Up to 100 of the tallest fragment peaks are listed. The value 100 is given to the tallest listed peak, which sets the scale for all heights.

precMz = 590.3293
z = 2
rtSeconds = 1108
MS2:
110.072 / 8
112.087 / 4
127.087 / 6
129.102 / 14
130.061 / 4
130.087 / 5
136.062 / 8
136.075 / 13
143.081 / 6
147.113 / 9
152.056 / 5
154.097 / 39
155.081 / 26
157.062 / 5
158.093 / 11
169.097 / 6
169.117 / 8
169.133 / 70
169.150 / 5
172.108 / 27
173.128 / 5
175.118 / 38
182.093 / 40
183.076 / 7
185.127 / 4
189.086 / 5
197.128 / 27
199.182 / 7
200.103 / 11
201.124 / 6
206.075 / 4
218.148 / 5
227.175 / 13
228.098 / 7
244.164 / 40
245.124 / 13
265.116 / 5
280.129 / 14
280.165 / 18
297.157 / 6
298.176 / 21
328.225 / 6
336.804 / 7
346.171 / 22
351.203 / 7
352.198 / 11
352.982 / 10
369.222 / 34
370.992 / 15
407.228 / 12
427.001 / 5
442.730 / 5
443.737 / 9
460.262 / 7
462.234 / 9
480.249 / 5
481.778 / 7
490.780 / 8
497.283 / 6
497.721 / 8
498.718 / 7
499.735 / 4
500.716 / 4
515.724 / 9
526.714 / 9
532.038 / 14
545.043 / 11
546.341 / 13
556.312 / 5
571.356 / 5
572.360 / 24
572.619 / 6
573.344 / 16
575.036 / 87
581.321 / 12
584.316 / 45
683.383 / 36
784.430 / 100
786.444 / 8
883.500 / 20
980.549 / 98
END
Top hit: QAPVTVSQPPR
Estimated confidence: 99%
Elemental formula: C51H86N16O16; Calculated monoisotopic mass: 1178.6408 Da; Precursor mass error: +2.8 ppm; Backbone bonds with an ion: 7 of 10; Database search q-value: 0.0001; Precursor neutral mass: 1178.644 Da
Peak labels:
112.087 → imm(R-NH3)
158.093 → y1-NH3
169.097 → internal AP
169.133 → internal PV-CO
172.108 → a2
173.128 → internal VT-CO
175.118 → y1
182.093 → b2-H2O
183.076 → b2-NH3
197.128 → internal PV
200.103 → b2
201.124 → internal VT
280.129 → b3-NH3
280.165 → internal PVT-H2O
297.157 → b3
298.176 → internal PVT
352.198 → y3-NH3
369.222 → y3
480.249 → b5-NH3
481.778 → y9-H2O++
490.780 → y9++
497.283 → y4
581.321 → parent-H2O++
584.316 → y5
784.430 → y7
883.500 → y8
980.549 → y9

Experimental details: Peptides were generated by digestion with trypsin. Fragmentation was carried out by HCD, with Q Exactive as the instrument.